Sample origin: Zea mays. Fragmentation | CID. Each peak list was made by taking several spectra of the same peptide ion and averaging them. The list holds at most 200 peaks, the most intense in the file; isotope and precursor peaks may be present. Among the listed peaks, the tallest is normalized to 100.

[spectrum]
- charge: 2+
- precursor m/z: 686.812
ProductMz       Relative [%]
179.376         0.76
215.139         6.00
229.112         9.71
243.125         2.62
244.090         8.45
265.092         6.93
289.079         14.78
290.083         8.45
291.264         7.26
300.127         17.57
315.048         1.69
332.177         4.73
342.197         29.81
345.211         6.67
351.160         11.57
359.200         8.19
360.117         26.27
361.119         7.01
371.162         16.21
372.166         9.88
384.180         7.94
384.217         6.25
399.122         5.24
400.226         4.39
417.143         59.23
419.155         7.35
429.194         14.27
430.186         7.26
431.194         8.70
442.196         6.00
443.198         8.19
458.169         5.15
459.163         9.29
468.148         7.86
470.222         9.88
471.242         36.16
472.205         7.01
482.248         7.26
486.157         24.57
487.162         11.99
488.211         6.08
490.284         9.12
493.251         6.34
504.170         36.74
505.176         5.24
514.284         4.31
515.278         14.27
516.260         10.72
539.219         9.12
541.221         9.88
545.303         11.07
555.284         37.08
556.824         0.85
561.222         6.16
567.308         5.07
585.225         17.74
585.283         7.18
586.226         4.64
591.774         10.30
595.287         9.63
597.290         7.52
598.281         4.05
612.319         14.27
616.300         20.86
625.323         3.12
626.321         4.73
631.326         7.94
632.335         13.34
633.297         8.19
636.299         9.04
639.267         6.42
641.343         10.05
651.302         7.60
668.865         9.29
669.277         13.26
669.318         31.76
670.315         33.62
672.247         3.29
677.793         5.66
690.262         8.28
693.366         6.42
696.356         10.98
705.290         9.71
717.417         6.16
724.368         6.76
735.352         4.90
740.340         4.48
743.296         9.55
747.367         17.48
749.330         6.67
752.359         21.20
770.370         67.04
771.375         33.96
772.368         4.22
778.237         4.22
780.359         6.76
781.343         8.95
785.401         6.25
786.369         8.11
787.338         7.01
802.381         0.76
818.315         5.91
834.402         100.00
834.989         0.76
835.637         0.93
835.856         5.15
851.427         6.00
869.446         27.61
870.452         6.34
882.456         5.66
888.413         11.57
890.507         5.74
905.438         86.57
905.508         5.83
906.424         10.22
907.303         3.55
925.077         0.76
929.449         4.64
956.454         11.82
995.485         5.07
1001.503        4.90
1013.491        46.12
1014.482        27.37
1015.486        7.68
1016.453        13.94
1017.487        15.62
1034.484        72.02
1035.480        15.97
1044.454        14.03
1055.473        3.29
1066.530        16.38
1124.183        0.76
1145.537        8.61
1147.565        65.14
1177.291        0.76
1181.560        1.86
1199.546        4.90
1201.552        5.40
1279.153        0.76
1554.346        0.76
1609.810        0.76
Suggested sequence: (ac)-MDAGSVTGGLAAGSH (firm)
Modifications: acetylation on the N-terminus
Molecular formula: C55H89N17O22S
Monoisotopic mass: 1371.6089 Da
Residues the ladder does not order: G13-H15
Annotation: y_9 (770.370), b_4 (417.143), y_12 (1013.491), y_6 (555.284), b_5 (504.170), y_9+i (771.375), y_8 (669.318), y_10 (869.446), y_12+i (1014.482), b_3 (360.117), b_5-18 (486.157), y_9-18 (752.359), b_6-18 (585.225), y_3 (300.127), y_13-18 (1066.530), y_4 (371.162), b_2 (289.079), y_7 (612.319), b_5-18+i (487.162), y_11 (956.454), b_8-18 (743.296), internal DAG (244.090), y_12+2i (1015.486), y_8-18 (651.302), b_3+i (361.119), y_10+i (870.452), y_5 (442.196), y_10-18 (851.427), b_9 (818.315), parent-18^2 (677.793), b_4-18 (399.122), b_5+i (505.176), y_12-18 (995.485), y_14 (1199.546), b_6-18+i (586.226), y_9+2i (772.368), b_12-18 (1055.473), y_14-18 (1181.560)